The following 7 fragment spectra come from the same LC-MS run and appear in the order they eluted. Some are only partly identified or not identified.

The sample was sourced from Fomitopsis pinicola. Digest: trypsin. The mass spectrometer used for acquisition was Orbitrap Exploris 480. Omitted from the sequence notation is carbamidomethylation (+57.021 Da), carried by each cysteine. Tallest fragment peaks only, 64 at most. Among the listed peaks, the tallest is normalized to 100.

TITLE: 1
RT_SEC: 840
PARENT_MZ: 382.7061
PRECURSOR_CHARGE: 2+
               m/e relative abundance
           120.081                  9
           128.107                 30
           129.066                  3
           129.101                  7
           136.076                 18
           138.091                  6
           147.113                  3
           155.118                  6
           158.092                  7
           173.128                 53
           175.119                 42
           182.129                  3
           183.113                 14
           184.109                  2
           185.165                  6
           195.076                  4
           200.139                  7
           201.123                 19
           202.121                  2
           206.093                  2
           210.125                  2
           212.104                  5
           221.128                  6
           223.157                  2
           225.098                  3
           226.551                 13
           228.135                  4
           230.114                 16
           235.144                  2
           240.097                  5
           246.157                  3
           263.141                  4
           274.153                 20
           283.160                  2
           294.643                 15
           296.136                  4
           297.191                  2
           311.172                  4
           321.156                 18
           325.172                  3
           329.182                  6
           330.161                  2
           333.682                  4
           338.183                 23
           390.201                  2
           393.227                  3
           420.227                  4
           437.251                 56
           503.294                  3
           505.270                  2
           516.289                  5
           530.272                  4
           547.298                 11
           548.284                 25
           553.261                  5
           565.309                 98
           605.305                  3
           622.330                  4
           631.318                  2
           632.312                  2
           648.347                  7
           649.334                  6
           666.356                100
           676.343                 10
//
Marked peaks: no ion series assigned
Peptide call: unknown

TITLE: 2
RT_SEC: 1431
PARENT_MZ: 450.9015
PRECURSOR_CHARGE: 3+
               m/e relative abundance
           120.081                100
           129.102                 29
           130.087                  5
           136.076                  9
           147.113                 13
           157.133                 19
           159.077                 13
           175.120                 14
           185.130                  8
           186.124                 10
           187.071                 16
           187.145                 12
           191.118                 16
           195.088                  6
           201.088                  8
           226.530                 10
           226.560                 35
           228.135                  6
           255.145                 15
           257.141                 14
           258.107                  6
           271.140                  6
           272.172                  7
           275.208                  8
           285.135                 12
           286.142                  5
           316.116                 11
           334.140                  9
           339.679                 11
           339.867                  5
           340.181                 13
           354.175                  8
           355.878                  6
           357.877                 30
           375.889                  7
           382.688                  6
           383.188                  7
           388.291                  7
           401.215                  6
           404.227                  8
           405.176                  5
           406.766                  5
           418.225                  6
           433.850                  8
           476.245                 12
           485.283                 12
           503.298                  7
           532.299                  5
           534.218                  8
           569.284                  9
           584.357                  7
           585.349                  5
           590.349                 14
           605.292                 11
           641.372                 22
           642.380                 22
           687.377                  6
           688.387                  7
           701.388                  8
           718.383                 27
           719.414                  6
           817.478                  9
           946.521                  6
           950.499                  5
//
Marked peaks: no ion series assigned
Peptide call: none found

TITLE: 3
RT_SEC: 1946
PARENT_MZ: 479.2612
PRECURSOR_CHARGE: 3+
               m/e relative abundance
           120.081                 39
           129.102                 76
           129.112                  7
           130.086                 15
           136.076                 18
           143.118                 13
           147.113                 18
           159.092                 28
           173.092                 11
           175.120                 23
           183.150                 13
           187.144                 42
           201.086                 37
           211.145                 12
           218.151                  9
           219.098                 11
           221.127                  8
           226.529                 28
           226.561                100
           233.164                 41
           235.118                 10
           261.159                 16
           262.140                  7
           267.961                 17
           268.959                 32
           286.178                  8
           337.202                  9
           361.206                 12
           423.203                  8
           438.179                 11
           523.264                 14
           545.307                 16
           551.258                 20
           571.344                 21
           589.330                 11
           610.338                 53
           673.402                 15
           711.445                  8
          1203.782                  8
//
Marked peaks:
147.113	y1
262.140	y2
361.206	y3
571.344	y5
286.178	y5++
438.179	b4
551.258	b5
129.102	y1-H2O
130.086	y1-NH3
523.264	a5
159.092	immonium W
Peptide call: HGENIWKPIVDK (high)

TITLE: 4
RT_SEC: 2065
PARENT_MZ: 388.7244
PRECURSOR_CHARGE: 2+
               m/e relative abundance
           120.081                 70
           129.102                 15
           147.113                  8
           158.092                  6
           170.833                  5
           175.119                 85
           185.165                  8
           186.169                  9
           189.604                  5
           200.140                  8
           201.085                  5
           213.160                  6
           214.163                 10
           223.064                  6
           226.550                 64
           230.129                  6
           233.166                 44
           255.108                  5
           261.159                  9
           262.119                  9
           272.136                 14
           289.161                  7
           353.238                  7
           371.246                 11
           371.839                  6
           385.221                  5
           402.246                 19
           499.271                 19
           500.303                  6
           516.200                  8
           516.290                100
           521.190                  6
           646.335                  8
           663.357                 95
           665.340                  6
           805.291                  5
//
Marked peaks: no ion series assigned
Peptide call: not identified

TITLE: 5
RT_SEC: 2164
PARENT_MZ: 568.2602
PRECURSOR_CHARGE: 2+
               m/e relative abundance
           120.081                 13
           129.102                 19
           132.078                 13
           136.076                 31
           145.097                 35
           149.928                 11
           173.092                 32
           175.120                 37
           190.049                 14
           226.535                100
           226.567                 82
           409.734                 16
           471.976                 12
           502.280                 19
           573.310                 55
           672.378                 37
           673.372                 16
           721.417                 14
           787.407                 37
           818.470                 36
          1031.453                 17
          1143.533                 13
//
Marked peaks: no ion series assigned
Peptide call: no reliable match

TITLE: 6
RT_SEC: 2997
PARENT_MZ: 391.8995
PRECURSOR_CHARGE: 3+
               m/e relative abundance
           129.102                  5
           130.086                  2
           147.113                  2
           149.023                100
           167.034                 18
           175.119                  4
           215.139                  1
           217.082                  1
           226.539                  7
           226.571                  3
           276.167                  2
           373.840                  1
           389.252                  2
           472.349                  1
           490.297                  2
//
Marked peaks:
175.119	y1
276.167	y2
389.252	y3
490.297	y4
Peptide call: LKVDLDTLTR (fairly high)

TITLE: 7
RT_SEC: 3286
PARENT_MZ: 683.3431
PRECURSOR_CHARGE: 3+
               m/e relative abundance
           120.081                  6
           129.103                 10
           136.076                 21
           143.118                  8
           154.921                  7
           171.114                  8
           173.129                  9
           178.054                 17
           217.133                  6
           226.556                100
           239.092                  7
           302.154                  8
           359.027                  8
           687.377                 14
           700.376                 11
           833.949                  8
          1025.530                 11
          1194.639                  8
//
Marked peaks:
700.376	y6
1025.530	y9
171.114	b2
143.118	a2
136.076	immonium Y
Peptide call: VAESMGATLYPIDPNADKR (low)